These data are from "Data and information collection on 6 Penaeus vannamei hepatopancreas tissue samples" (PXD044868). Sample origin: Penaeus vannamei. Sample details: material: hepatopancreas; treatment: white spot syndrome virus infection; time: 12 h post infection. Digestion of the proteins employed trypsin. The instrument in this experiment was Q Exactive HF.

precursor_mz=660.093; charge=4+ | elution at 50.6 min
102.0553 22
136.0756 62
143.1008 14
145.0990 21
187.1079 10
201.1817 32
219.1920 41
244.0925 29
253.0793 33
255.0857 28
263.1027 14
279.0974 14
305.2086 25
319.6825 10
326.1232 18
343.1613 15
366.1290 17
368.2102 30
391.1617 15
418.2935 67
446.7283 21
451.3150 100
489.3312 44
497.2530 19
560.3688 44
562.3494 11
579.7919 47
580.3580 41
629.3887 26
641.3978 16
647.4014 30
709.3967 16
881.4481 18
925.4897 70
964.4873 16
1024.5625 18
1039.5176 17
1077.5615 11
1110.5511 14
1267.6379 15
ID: [iTRAQ8plex]-IAASYDVQDFIAGTGDEEK[iTRAQ8plex], 0.99
PTMs: an iTRAQ 8-plex tag on the N-terminus and an iTRAQ 8-plex tag on K19
Elemental formula: C102[13C]14H181N27[15N]2O40
Theoretical neutral mass: 2636.3431 Da
Matched intensity: 68%
Cleavages seen: 13 of 18
Fragment matches:
102.0553 22 immonium E
136.0756 62 immonium Y
143.1008 14 none
145.0990 21 none
187.1079 10 none
201.1817 32 none
219.1920 41 none
244.0925 29 int(QD)
253.0793 33 none
255.0857 28 none
263.1027 14 int(DF)
279.0974 14 int(YD)
305.2086 25 intact tag
319.6825 10 none
326.1232 18 none
343.1613 15 int(DVQ)
366.1290 17 int(SYD)
368.2102 30 none
391.1617 15 int(QDF)
418.2935 67 b1
446.7283 21 none
451.3150 100 y1
489.3312 44 b2
497.2530 19 none
560.3688 44 b3
562.3494 11 y2-H2O
579.7919 47 none
580.3580 41 y2
629.3887 26 b4-H2O
641.3978 16 none
647.4014 30 b4
709.3967 16 y3
881.4481 18 y5
925.4897 70 b6
964.4873 16 y6-H2O
1024.5625 18 b7
1039.5176 17 y7
1077.5615 11 none
1110.5511 14 y8
1267.6379 15 b9